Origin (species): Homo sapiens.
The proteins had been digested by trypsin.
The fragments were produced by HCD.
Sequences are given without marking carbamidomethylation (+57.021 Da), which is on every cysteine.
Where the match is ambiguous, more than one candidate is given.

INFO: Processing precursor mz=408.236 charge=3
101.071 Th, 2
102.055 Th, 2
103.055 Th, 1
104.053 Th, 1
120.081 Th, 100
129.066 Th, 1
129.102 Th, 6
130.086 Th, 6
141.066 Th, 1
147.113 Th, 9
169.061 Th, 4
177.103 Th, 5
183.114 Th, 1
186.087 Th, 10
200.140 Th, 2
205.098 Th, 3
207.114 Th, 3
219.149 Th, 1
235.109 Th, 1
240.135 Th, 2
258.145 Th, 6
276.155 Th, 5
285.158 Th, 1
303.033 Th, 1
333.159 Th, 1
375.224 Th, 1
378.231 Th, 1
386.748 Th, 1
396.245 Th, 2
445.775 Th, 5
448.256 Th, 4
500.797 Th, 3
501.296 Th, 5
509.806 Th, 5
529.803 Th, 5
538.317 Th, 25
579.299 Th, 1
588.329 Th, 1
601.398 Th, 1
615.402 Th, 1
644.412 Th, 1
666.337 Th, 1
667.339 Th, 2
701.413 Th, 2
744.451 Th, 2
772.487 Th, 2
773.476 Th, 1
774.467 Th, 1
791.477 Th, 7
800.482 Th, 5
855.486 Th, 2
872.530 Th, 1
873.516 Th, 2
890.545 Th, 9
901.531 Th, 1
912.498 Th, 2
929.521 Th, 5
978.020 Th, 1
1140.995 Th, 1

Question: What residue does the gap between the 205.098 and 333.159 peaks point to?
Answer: The gap comes to 128.061. The residue that fits is glutamine (Q), residue mass 128.059.

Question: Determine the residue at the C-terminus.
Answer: Lysine (K)

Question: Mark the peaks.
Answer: y1 at 147.113, y2 at 276.155, y3 at 375.224, y5 at 644.412, y6 at 791.477, y6++ at 396.245, y7 at 890.545, y7++ at 445.775, y8++ at 509.806, y9++ at 538.317, b2 at 205.098, b3 at 333.159, y1-H2O at 129.102, y1-NH3 at 130.086, y2-H2O at 258.145, y7-H2O at 872.530, y7-NH3 at 873.516, y8-H2O++ at 500.797, y8-NH3++ at 501.296, a2 at 177.103, internal GQ at 186.087, internal GQV at 285.158, immonium Q at 101.071, immonium E at 102.055, immonium F at 120.081

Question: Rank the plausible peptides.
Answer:
* FGQVFRLVEK	0.99

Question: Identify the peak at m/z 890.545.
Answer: m/z 890.545: y7, the last 7 residues (VFRLVEK), charge 1+.